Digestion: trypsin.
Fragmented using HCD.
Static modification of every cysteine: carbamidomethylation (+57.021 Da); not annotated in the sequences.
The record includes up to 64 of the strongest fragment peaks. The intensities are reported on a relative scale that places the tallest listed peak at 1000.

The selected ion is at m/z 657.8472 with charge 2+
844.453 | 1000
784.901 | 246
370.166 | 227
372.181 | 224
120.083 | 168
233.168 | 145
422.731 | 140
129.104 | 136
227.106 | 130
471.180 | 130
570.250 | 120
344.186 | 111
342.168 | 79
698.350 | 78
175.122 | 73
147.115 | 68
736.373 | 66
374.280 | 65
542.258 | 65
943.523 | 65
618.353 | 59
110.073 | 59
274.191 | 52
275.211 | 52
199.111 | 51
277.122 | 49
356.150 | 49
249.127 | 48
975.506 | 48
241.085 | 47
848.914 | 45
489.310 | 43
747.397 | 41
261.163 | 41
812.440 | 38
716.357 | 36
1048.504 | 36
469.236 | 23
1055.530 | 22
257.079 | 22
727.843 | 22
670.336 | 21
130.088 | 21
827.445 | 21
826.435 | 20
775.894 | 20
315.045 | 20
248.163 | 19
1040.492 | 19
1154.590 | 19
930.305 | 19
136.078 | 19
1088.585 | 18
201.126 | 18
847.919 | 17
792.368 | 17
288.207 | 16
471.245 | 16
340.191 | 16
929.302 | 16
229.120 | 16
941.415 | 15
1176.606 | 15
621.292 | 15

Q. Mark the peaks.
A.
147.115	y1 +K
275.211	y2 +K
374.280	y3 +V
489.310	y4 +D
618.353	y5 +E
747.397	y6 +E
844.453	y7 +P
422.731	y7^2
943.523	y8 +V
372.181	b3 +[+42.0106]-TDL
941.415	b8
1040.492	b9 +V
129.104	y1-H2O
130.088	y1-NH3
826.435	y7-H2O
241.085	b2-H2O
344.186	a3
199.111	internal PE-CO
201.126	internal DL-CO
227.106	internal PE
229.120	internal DL
356.150	internal PEE
471.180	internal PEED
570.250	internal PEEDV
827.445	y7-H2O isotope

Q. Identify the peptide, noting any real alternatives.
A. [+42.0106]-TDLVPEEDVKK
How sure: secure, 99%